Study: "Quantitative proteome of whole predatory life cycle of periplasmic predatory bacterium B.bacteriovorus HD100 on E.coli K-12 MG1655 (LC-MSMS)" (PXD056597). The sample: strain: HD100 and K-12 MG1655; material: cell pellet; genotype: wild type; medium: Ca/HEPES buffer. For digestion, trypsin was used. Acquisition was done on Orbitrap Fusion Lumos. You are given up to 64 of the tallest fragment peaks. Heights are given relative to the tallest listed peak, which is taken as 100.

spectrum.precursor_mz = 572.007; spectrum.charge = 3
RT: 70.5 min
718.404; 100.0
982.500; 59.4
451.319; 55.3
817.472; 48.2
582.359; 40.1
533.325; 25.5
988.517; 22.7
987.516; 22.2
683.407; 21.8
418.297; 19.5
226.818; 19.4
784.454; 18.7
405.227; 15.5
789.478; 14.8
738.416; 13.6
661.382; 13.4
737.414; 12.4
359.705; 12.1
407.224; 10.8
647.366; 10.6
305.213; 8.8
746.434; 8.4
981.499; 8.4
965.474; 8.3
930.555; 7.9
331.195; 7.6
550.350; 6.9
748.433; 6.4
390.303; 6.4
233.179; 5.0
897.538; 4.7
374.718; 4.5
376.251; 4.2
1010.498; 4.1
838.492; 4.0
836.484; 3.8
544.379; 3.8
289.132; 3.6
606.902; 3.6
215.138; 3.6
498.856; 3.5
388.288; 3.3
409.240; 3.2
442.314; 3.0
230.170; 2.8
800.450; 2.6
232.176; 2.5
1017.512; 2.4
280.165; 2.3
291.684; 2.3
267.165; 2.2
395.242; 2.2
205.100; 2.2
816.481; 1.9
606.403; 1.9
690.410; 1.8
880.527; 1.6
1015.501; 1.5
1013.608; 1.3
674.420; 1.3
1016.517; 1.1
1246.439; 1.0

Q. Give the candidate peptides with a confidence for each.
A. (tmtpro)-IDQGVLTTMK(tmtpro) (99%)

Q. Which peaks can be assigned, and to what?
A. y1 at 451.319, y2 at 582.359, y2^2 at 291.684, y3 at 683.407, y4 at 784.454, y5 at 897.538, b1 at 418.297, b2 at 533.325, b3 at 661.382, b4 at 718.404, b5 at 817.472, b6 at 930.555, b5-NH3 at 800.450, a1 at 390.303, a4 at 690.410, a5 at 789.478, LT internal at 215.138, cleaved tag at 305.213

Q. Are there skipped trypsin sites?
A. Zero missed sites.

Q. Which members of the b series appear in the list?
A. b1, b2, b3, b4, b5 and b6.

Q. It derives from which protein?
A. HD-GYP domain-containing protein (Bd1762, Q6MM79), residues 411 to 420.